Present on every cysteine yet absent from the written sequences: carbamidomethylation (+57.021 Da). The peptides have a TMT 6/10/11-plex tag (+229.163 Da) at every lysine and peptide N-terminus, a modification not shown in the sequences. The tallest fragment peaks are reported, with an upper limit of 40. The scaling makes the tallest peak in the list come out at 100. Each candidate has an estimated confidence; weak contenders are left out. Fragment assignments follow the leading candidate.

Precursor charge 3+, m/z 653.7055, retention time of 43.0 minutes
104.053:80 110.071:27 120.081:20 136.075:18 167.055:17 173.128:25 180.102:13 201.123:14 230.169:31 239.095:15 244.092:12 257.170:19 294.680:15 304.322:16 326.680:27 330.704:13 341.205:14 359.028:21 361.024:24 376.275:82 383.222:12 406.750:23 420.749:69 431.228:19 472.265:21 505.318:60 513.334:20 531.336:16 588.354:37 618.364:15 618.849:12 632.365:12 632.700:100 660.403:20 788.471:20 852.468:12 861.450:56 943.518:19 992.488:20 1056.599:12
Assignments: 376.275 [y1], 104.053 [imm M], 230.169 [intact tag], 110.071 [imm H], 472.265 [y6 2+], 660.403 [y3], 513.334 [y2], 120.081 [imm F], 943.518 [y6], 257.170 [y2 2+], 330.704 [y3 2+], 1056.599 [y7]
Plausible peptides:
1. NLSM[+15.9949]PLLPADFHK at M+2, 50%

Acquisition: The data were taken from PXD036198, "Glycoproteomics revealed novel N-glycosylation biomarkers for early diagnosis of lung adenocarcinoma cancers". The biological source of the sample is Homo sapiens. Digest: trypsin. Peptides were fragmented with HCD and the spectra were recorded on Q Exactive HF.